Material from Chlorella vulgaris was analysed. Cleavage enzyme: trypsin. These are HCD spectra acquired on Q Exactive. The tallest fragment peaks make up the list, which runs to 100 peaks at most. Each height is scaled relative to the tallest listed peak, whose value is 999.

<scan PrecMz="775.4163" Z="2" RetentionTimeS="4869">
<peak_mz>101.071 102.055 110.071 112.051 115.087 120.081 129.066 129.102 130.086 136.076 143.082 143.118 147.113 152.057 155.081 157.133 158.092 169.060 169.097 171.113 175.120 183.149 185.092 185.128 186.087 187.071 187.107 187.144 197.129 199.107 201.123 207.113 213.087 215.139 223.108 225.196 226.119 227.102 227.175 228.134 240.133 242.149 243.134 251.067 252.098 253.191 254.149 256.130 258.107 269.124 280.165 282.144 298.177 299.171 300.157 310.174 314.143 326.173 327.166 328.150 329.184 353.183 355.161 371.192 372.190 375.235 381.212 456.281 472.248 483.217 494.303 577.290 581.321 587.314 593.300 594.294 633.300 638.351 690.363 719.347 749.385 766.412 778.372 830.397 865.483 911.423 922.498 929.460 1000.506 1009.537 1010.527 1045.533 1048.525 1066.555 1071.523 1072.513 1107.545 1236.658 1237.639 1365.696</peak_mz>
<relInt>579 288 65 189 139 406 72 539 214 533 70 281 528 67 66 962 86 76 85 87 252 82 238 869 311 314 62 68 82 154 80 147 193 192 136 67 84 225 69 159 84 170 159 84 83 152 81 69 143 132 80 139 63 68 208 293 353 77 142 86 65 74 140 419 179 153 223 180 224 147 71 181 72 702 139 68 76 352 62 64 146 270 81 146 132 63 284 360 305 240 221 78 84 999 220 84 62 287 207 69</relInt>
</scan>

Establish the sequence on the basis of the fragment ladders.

The uncharged mass of the precursor at m/z 775.4163 (2+) is 1548.818 Da.

y ladder, read from the C-terminal end, beginning with water plus a proton (19.018):
y1 147.113: +128.095 = K
y2 310.174: +163.061 = Y
y3 381.212: +71.038 = A
y4 494.303: +113.091 = L/I
y5 581.321: +87.018 = S
y6 638.351: +57.030 = G
y7 766.412: +128.061 = Q
y8 865.483: +99.071 = V
y9 922.498: +57.015 = G
y10 1009.537: +87.039 = S
y11 1066.555: +57.018 = G
y13 1236.658: +170.103 = a gap consistent with A + V, or G + L/I
y14 1365.696: +129.038 = E
The whole peptide (MH+) lies 184.13 above the last y ion, matching a gap consistent with A + L/I

b-ion series, N-terminus onward, starting at 1.007 (a proton):
b2 185.128: +184.121 = a gap consistent with A + L/I
b ion 371.192: +186.064 = a gap consistent with W, or A + D, or E + G

Between the cleavages of b 371.192 and y 1236.658, by the precursor mass: 57.02 = G
Between the cleavages of b 371.192 and y 1066.555, by the precursor mass: 113.09 = L/I

Partial sequence: {184.121}EGLGSGVQGSLAYK. Mass does not tell L from I, so L stands for either.

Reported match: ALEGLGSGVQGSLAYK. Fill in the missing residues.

AL accounts for the 184.121 gap (calc. 184.121).
Its calculated mass is 1548.815 Da, and the precursor gives 1548.818.

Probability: 0.99
Identified fragments:
Q immonium	101.07
E immonium	102.06
y1-H2O+	129.10
y1-NH3+	130.09
Y immonium	136.08
y1+	147.11
a2+	157.13
b2+	185.13
GLG internal	228.13
LEG-H2O internal	282.14
LEG internal	300.16
y2+	310.17
GSLA internal	329.18
b4-H2O+	353.18
b4+	371.19
SGVQ internal	372.19
y3+	381.21
y4+	494.30
y5+	581.32
y6+	638.35
y7-NH3+	749.39
y7+	766.41
y8+	865.48
y9+	922.50
y10+	1009.54
y11-H2O+	1048.53
y11+	1066.56
y13+	1236.66
y14+	1365.70